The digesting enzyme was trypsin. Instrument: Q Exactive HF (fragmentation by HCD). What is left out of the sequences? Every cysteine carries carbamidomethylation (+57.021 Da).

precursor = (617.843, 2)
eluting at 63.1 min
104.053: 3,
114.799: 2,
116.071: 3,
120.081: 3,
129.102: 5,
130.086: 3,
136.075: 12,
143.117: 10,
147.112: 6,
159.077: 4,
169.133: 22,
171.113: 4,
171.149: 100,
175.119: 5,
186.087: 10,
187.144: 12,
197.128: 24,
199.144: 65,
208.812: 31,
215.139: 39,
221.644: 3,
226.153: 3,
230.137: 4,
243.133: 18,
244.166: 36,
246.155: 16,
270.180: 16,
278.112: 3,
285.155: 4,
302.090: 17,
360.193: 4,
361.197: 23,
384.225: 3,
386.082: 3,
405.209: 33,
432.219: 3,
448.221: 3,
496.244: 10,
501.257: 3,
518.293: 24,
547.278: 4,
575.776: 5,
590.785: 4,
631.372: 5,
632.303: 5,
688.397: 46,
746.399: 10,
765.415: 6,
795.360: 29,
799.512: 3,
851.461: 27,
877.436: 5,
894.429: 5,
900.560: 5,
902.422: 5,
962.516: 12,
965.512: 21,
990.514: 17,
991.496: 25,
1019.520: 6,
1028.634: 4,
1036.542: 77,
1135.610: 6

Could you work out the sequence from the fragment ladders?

In neutral form, the 2+ precursor at m/z 617.843 has a mass of 1233.671 Da.

Reading the y ions from the C-terminus, with water plus a proton (19.018) as the start:
y1 147.112: +128.094 = K
y(n) 405.209: +258.097 = possibly E + E
y(n) 518.293: +113.084 = L/I
y(n) 631.372: +113.079 = L/I
y(n) 688.397: +57.025 = G
y(n) 851.461: +163.064 = Y
y(n) 965.512: +114.051 = N
y(n) 1036.542: +71.030 = A
y(n) 1135.610: +99.068 = V
Remainder from the last y ion to MH+: 99.07 = V

b series from the N-terminal end, starting value H+ (1.007):
b2 199.144: +198.137 = possibly V + V
b3 270.180: +71.036 = A
b4 384.225: +114.045 = N

The steps fix VVANYGLL[258.097 Da]K, where a mass stands for residues that they leave open. L is written for L/I.

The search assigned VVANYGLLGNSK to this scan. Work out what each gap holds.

The gap of 258.097 is GNS, calculated 258.096.
Whole peptide: calculated 1233.672 Da, measured 1233.671.

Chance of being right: 0.99
Ion assignments:
171.149  a2
1036.542  y10
199.144  b2
688.397  y7
405.209  y4
851.461  y8
518.293  y5
965.512  y9
270.180  b3
136.075  Y immonium
143.117  int. VA-CO
186.087  int. AN
1135.610  y11
1019.520  y10-NH3
147.112  y1
631.372  y6
129.102  y1-H2O
171.113  int. VA
285.155  int. VAN
384.225  b4
448.221  int. VANY
278.112  int. NY
130.086  y1-NH3
Further peaks fit a co-eluting peptide: EIPVYAEADAR (2+, m/z 617.31): y1 175.119, b2 243.133, y2 246.155, y4 432.219, y6 632.303, y7 795.360, y8 894.429